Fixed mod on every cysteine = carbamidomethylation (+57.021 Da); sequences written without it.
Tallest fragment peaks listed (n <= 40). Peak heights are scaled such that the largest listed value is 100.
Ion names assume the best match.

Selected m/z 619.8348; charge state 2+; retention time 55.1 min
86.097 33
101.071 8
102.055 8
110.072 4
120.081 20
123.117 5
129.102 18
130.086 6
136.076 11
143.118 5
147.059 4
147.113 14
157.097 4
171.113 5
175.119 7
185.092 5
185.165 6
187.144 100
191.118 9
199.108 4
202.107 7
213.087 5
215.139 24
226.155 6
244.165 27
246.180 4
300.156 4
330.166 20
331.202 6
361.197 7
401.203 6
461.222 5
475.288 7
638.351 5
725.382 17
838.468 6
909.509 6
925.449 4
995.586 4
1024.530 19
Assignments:
ion	m/z
a2+	187.144
immonium L/I	86.097
b2+	215.139
b3+	330.166
y9+	1024.530
y1-H2O+	129.102
y6+	725.382
y1+	147.113
immonium Y	136.076
immonium Q	101.071
y4+	475.288
y7+	838.468
b4+	401.203
y1-NH3+	130.086
y8+	909.509
y5+	638.351
internal-LDA	300.156
y2+	246.180
Call: TLDALSYTQVK (confident)
PTMs: none; Calculated monoisotopic mass: 1237.6554 Da; Mass error: -0.3 ppm; Cleavages seen: 8 of 10; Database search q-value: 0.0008; From protein: Manganese stabilising protein (PsbO, D8LG03); Taxon: Ectocarpus siliculosus; Peptide ends: one end was not made by the enzyme

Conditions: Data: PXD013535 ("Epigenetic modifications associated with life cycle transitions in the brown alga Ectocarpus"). organism=Ectocarpus siliculosus. Sample conditions: strain: Ec32; material: histones from isolated nuclei; extract: acid-extracted histones, SDS-PAGE gel band, protease digest. The protease here was trypsin. Fragmentation: HCD; instrument: Q Exactive HF-X.